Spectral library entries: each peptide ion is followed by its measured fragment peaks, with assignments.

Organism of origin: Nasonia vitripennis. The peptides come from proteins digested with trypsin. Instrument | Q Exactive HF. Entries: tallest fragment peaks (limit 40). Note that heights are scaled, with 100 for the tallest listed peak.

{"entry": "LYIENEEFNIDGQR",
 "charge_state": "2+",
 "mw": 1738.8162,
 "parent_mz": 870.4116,
 "Mz": [120.0810,129.1022,130.0859,136.0755,147.1124,175.1187,215.1389,243.1328,244.0921,249.1593,274.1205,277.1540,293.1123,357.1747,360.1980,373.1357,390.2399,406.1991,475.2243,519.2795,588.3076,702.3525,745.3307,762.3609,849.4192,960.4459,978.4624,1062.0381,1062.5336,1089.5059,1107.5063,1114.5933,1204.5168,1221.5477,1300.7505,1332.5757,1333.5791,1350.5901,1376.7429,1463.6711],
 "ab": [13,24,6,58,9,22,10,15,9,89,6,100,6,9,64,7,13,10,33,6,18,31,6,7,45,6,50,9,14,8,27,9,10,48,7,11,14,57,7,31],
 "annotation": ["F immonium","","","Y immonium","","y(1)","int. IE-CO","int. IE","int. EN","a(2)","","b(2)","","int. IEN","y(3)","int. ENE","b(3)","int. YIE","y(4)","b(4)","y(5)","y(6)","","b(6)","y(7)","y(8)-H2O","y(8)","","","","y(9)","","y(10)-NH3","y(10)","","y(11)-H2O","y(11)-H2O isotope","y(11)","","y(12)"]}
Match probability: 99%

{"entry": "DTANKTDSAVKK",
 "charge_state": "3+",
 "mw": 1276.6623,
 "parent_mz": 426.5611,
 "Mz": [110.0717,126.0562,129.1026,130.0867,144.0658,147.1128,189.0871,217.0824,266.6759,275.2073,417.2366,417.7311,438.7587,445.3124,495.7804,531.3038,594.2958,722.3943,748.4171],
 "ab": [12,4,100,8,31,33,45,16,6,8,17,5,6,5,9,29,7,18,9],
 "annotation": ["","","y(1)-H2O","y(1)-NH3","","y(1)","a(2)","b(2)","y(5)++","y(2)","","","y(8)++","y(4)","y(9)++","y(10)++","","","y(7)"]}
Match probability: 99%

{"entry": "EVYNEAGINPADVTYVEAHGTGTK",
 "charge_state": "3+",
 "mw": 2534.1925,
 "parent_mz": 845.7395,
 "Mz": [183.1127,201.1230,211.1077,229.1176,244.0928,278.1129,284.1239,285.1552,315.1302,372.1488,383.1917,390.1281,398.1659,407.1557,463.2509,488.2129,497.2328,600.3155,617.2533,618.2458,635.2613,671.3552,730.3741,764.3740,773.3796,800.3886,821.3931,830.4013,899.4540,915.4535,916.4437,950.9766,1062.5178,1145.5464,1163.5692,1262.6381,1377.6644,1448.7081,1545.7523,1659.7859],
 "ab": [20,78,12,48,30,51,37,15,14,12,12,12,22,32,27,11,11,24,30,16,13,29,12,14,96,50,11,48,58,32,14,30,58,11,100,35,43,13,91,27],
 "annotation": ["","a(2)","b(2)-H2O","b(2)","int. NE","int. YN","int. PAD","int. GIN","int. NEA","int. NEAG","int. PADV","","int. NPAD","int. YNE","y(5)","b(4)-H2O","","y(6)","b(5)-H2O","b(5)-NH3","b(5)","","","y(15)-H2O++","y(15)++","y(8)","y(16)-H2O++","y(16)++","y(9)","y(18)++","","y(19)++","y(10)","y(11)-H2O","y(11)","y(12)","y(13)","y(14)","y(15)","y(16)"]}
Match probability: 99%

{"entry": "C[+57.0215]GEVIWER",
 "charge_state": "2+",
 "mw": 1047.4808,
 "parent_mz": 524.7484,
 "Mz": [74.0604,84.0447,84.0811,86.0967,87.0556,101.0710,102.0550,104.0528,110.0712,120.0806,129.1019,130.0860,132.0797,133.0426,136.0752,145.0965,147.1122,159.0908,173.0920,173.1279,175.1196,185.1641,186.0866,201.1225,212.1387,216.1137,217.1359,218.0588,244.1081,313.1966,347.1003,490.2330,577.3076,603.3232,619.3141,676.3774,702.3914,805.3981,831.4315,847.4299],
 "ab": [10,13,22,100,8,11,15,9,11,28,56,19,9,24,22,10,24,19,8,63,30,14,10,22,9,10,12,16,11,10,23,16,15,23,14,12,17,18,9,16],
 "annotation": ["","E-H2O immonium","","L/I immonium","","","E immonium","","","","","","","a(1)","","","","W immonium","","","y(1)","","","","","","","b(2)","","","b(3)","y(3)","","y(4)","","","y(5)","","y(6)",""]}
Match probability: 99%

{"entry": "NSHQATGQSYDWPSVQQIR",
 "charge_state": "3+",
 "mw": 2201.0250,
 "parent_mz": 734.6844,
 "Mz": [159.0912,171.1482,175.1181,187.1063,215.1378,223.1066,233.1635,299.1370,366.1269,414.2394,416.2595,467.1941,507.2796,520.2878,538.2336,544.3157,564.3102,582.8098,631.3213,639.2806,640.3304,643.3819,675.8603,689.8589,730.4175,810.4459,824.3564,827.4709,829.4617,893.3775,927.4586,1007.4383,1013.5502,1035.5681,1128.5773,1170.5048,1189.4867,1279.6571,1280.6465,1375.5575],
 "ab": [41,7,12,4,3,3,7,7,7,25,3,7,5,12,9,9,4,8,4,8,31,7,6,6,22,6,11,100,9,7,9,3,12,3,11,3,21,3,3,6],
 "annotation": ["W immonium","","y(1)","int. SV","","","","","int. SYD","y(7)++","y(3)","b(4)","y(8)++","","b(5)","y(4)","","","","b(6)","","y(5)","","","y(6)","y(7)-NH3","b(8)","y(7)","","b(9)-H2O","","","y(8)","","y(9)","","b(11)","","","b(12)"]}
Match probability: 99%

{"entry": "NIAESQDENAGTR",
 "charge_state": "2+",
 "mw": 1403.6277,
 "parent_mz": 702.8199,
 "Mz": [110.0713,129.1024,136.0760,138.0553,147.1131,175.1189,183.1131,200.1391,201.0873,201.1228,209.1403,228.1340,258.0988,275.1239,299.1723,333.1920,356.1832,459.3124,474.2852,489.2219,601.2933,633.7880,647.3149,670.3167,684.3944,685.3813,693.3201,762.3373,850.4180,881.9606,890.4135,914.4139,915.4205,977.4288,1030.4550,1065.5186,1106.4683,1129.5239,1177.5073,1179.5267],
 "ab": [29,38,5,5,15,30,13,100,11,5,6,56,19,36,22,11,5,13,10,13,24,11,11,12,11,23,5,22,13,5,14,11,15,44,11,6,34,15,71,6],
 "annotation": ["","","","","","y(1)","","a(2)","int. AE","","","b(2)","","","b(3)","y(3)","","","","y(9)++","","","y(6)","","","","","y(7)","","","","","","y(9)","","","y(10)","","y(11)",""]}
Match probability: 99%